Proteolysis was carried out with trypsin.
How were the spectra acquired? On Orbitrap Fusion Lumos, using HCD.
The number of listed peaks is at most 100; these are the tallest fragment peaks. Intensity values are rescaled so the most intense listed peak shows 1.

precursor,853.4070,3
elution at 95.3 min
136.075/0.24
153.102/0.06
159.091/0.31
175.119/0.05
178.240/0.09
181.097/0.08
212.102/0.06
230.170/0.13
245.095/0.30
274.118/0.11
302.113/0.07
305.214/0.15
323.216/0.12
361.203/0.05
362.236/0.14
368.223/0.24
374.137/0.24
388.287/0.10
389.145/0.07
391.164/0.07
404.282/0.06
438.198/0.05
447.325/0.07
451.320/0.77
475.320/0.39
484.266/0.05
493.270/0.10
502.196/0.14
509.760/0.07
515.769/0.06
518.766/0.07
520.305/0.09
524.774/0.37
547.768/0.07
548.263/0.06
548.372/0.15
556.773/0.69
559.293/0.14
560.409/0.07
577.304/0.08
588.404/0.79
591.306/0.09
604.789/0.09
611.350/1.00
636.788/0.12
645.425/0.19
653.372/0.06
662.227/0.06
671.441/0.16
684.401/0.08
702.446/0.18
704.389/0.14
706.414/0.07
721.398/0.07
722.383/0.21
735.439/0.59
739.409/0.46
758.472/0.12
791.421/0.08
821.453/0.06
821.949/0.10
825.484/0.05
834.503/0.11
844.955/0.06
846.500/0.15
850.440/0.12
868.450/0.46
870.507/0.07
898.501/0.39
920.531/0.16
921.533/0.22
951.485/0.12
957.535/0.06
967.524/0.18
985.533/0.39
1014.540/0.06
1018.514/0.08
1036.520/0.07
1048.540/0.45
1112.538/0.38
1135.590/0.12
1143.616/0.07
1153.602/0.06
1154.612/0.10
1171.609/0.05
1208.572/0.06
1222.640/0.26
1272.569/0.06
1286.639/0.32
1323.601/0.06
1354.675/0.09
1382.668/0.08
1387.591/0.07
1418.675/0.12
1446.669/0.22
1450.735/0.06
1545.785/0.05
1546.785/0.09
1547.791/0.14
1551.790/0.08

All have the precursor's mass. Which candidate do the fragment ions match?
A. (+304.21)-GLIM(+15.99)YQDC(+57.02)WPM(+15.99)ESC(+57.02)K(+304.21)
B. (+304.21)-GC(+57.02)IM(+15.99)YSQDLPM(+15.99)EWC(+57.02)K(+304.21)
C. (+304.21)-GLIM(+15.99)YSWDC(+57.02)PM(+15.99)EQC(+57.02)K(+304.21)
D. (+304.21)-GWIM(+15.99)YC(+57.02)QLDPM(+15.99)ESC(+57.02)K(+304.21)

(C)
b and y ions matched: 7 for A, 3 for B, 18 for C and 3 for D.

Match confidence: high, 99%
What each peak is: y1+ (451.320) | y2+ (611.350) | y3+ (739.409) | y4+ (868.450) | y6+ (1112.538) | y6++ (556.773) | y7+ (1272.569) | y7++ (636.788) | y8+ (1387.591) | b1+ (362.236) | b2+ (475.320) | b3+ (588.404) | b4+ (735.439) | b5+ (898.501) | b6+ (985.533) | b7+ (1171.609) | b8+ (1286.639) | b9+ (1446.669) | y3-H2O+ (721.398) | y3-NH3+ (722.383) | y4-H2O+ (850.440) | y5-CH4SO+ (951.485) | y6-CH4SO+ (1048.540) | y6-CH4SO++ (524.774) | y6-H2O++ (547.768) | y6-NH3++ (548.263) | y7-CH4SO+ (1208.572) | y7-CH4SO++ (604.789) | y8-CH4SO+ (1323.601) | b4-CH4SO+ (671.441) | b5-CH4SO+ (834.503) | b6-CH4SO+ (921.533) | b6-H2O+ (967.524) | b7-H2O+ (1153.602) | b8-CH4SO+ (1222.640) | b9-CH4SO+ (1382.668) | a2+ (447.325) | a3+ (560.409) | a5+ (870.507) | a6+ (957.535) | a7+ (1143.616) | a9+ (1418.675) | PM(+15.99) internal (245.095) | SW internal (274.118) | WD internal (302.113) | PM(+15.99)E internal (374.137) | SWD internal (389.145) | PM(+15.99)EQ internal (502.196) | PM(+15.99)EQC(+57.02) internal (662.227) | imm(Y) (136.075) | imm(W) (159.091) | cleaved tag (305.214)